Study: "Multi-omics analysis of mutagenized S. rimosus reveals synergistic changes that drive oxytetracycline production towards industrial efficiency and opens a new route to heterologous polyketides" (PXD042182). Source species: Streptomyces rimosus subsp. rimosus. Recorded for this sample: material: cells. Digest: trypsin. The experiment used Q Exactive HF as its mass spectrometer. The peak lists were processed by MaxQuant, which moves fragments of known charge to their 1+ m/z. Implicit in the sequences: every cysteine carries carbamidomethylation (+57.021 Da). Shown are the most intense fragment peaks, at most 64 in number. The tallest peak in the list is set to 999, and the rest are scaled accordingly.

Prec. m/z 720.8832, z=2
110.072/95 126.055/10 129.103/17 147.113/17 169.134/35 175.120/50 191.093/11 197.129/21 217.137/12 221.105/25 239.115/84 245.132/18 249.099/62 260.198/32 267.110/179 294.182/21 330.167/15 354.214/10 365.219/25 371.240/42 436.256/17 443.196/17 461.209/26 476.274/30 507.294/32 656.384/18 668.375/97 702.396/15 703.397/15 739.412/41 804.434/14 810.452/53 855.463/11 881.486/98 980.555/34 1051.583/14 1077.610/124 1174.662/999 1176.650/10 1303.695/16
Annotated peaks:
ion	m/z
y1	175.120
y3	371.240
y6	668.375
y7	739.412
y8	810.452
y9	881.486
y10	980.555
y11	1077.610
y12	1174.662
y13	1303.695
b2	267.110
y3-NH3	354.214
b2-H2O	249.099
a2	239.115
int PV-CO	169.134
int PV	197.129
int PPV	294.182
int PPVA	365.219
int PPVAA	436.256
int PPVAAA	507.294
immonium H	110.072
Best hit: HEPPVAAAPAEPVR
Assignment confidence: 0.99
Monoisotopic mass: 1439.7521 Da
Error: -0.2 ppm
Matched intensity: 87%
Bond coverage: 10 of 13
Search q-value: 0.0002
From protein: Phthiocerol synthesis polyketide synthase type I PpsE (ppsE1, A0ABY3YRZ8)
Location: 1050-1063
Neutral mass: 1439.752 Da
Residues whose order the peaks leave open: P9-E11, P12-V13